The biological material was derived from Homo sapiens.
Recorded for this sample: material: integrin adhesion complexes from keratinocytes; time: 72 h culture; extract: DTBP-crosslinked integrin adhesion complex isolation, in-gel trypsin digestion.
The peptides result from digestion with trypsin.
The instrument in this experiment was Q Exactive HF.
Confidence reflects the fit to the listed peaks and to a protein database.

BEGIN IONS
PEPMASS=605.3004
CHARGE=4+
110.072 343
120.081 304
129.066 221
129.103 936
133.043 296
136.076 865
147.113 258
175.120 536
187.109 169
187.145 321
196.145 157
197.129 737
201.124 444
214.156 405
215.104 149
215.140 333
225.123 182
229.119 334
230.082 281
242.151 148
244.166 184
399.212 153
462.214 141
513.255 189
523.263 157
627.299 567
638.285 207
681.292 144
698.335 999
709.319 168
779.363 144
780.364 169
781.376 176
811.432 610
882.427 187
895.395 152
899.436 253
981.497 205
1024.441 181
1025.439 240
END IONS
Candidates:
  QIEITIYKDDEC[+57.0215]VLANNSHR, 0.90
Chemical formula: C102H164N30O36S
Calculated mass: 2417.1645 Da
Precursor error: +3.3 ppm
Backbone bonds with an ion: 7 of 19
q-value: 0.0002
Protein: Dystonin (DST, Q03001)
Residues: 900-919
Order not shown by the fragments: Q1-I2, E3-Y7, K8-L14, S18-H19
Identified fragments:
mz,ion
110.072,H immonium
133.043,C(cam) immonium
136.076,Y immonium
175.120,y1
187.145,int(IT-CO)
197.129,int(IT-H2O)
214.156,a2
215.140,int(IT)
225.123,b2-NH3
242.151,b2
399.212,y3
513.255,y4
627.299,y5
698.335,y6
779.363,y13++